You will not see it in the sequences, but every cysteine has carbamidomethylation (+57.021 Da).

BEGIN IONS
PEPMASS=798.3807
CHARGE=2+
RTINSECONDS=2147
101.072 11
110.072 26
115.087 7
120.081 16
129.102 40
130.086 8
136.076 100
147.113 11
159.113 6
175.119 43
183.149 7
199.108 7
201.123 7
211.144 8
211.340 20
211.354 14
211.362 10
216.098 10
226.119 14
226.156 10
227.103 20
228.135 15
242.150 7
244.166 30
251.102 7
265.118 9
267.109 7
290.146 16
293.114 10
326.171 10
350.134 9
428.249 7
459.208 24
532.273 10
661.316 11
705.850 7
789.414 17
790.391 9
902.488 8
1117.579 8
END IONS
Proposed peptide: ADYESQIKELEDR
Match probability: 99%
Mods: none | Elemental formula: C67H106N18O27 | Calculated monoisotopic mass: 1594.7475 Da | Share of listed intensity explained: 38% | Bonds covered: 8 of 12 | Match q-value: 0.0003 | Measured neutral mass: 1594.747 Da | Residues the ladder does not order: A1-Y3, S5-Q6, L10-E11
Identified fragments: 101.072 [imm Q], 136.076 [imm Y], 175.119 [y1], 290.146 [y2], 350.134 [b3], 532.273 [y4], 661.316 [y5], 789.414 [y6], 902.488 [y7], 1117.579 [y9]

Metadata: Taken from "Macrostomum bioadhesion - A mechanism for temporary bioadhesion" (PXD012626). This one is from Macrostomum lignano. Sample conditions: strain: DV1. The protein sample was treated with trypsin for digestion. Recorded with HCD fragmentation (instrument: Q Exactive).